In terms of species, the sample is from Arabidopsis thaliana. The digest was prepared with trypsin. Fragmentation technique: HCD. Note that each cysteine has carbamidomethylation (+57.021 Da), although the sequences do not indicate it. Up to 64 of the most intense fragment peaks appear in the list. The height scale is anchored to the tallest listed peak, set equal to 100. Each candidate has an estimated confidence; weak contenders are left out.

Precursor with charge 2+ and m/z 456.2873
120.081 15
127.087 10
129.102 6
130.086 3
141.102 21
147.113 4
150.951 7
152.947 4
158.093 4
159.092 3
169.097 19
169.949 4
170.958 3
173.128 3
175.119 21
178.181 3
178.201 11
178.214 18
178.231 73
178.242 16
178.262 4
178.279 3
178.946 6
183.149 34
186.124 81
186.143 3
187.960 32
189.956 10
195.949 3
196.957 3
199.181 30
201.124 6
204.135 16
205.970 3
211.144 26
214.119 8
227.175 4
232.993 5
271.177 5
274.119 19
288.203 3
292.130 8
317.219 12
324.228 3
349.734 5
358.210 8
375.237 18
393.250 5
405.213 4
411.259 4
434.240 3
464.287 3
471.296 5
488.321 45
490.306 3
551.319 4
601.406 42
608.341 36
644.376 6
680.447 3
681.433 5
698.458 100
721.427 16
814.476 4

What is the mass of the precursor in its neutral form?
With 1.00728 as the proton mass, (m/z − 1.00728) × 2 = 910.560 Da.

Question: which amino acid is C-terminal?
Arginine, i.e. R.

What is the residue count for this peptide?
Number of residues: 8.

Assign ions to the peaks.
175.12 y1 +R
288.20 y2 +L
375.24 y3 +S
488.32 y4 +I
601.41 y5 +L
698.46 y6 +P
349.73 y6++
214.12 b2 +NV
158.09 y1-NH3
271.18 y2-NH3
358.21 y3-NH3
471.30 y4-NH3
680.45 y6-H2O
681.43 y6-NH3
186.12 a2
324.23 internal PLI
411.26 internal PLIS

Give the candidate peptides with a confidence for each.
NVPLISLR (0.99)

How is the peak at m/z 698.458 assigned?
The m/z 698.458 peak is y6, meaning the last 6 residues (PLISLR), charge 1+.

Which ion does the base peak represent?
m/z 698.458 represents y6, namely the last 6 residues (PLISLR), charge 1+.

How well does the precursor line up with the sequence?
+0.1 ppm, based on a calculated m/z of 456.2873.

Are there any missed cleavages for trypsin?
Missed sites: 0.